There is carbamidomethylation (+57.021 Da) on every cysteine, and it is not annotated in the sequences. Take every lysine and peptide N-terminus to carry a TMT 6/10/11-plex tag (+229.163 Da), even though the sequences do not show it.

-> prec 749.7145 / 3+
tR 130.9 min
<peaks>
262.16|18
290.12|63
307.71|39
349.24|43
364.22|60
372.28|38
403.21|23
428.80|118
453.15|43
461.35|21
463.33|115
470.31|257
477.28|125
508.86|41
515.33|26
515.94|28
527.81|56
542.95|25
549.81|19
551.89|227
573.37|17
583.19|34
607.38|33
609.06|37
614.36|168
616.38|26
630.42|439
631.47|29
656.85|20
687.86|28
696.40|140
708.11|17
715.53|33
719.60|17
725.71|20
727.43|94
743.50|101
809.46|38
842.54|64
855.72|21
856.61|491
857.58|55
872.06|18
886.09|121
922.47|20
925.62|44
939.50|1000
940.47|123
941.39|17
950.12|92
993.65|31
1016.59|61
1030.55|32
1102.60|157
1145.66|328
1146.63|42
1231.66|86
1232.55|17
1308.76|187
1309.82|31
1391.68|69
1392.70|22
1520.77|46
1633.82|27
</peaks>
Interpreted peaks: 262.16 y2+ +SR, 349.24 y3+ +S, 477.28 y4+ +Q, 614.36 y5+ +H, 307.71 y5++, 727.43 y6+ +I, 364.22 y6++, 842.54 y7+ +D, 939.50 y8+ +P, 470.31 y8++, 1102.60 y9+ +Y, 551.89 y9++, 1231.66 y10+ +E, 616.38 y10++, 1391.68 y11+ +C, 696.40 y11++, 809.46 y13++ +II, 515.33 b3+ +TLA, 630.42 b4+ +D, 743.50 b5+ +I, 856.61 b6+ +I, 428.80 b6++, 1016.59 b7+ +C, 1145.66 b8+ +E, 1308.76 b9+ +Y, 1520.77 b11+ +PD, 1633.82 b12+ +I, 886.09 b13++ +H, 993.65 b15++ +QS, 922.47 y8-NH3+, 461.35 y8-H2O++, 542.95 y9-H2O++, 607.38 y10-H2O++, 715.53 a5+, 950.12 b14++ or y16-H2O++, 631.47 b4+ isotope, 857.58 b6+ isotope, 940.47 y8+ isotope, 1146.63 b8+ isotope, 1232.55 y10+ isotope, 1309.82 b9+ isotope, 1392.70 y11+ isotope
ID: TLADIICEYPDIHQSSR
How sure: 99%
Alternative assignments: none
Elemental formula: C94[13C]4H156N25[15N]O32S
Calculated monoisotopic mass: 2246.1204 Da
Precursor error: +0.6 ppm
Matched intensity: 87%
Backbone bonds with an ion: 13 of 16
Protein match: DNA polymerase epsilon subunit 2 (POLE2, P56282)
Protein positions: 344-360

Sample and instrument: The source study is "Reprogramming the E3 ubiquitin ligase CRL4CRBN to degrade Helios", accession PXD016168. Organism: Homo sapiens. Sample details: run type: fraction series; strain: Jurkat; material: cells; health: T-cell acute lymphoblastic leukemia cell line; time: 4 hours; tmt channels: vehicle (DMSO) x3, ALV1 1 µM, ALV2 1 µM; fraction: 22. Protease for the digest: trypsin. How were the spectra acquired? On Orbitrap Fusion Lumos, using CID. Fragment masses are of low resolution, good to about 0.5 m/z.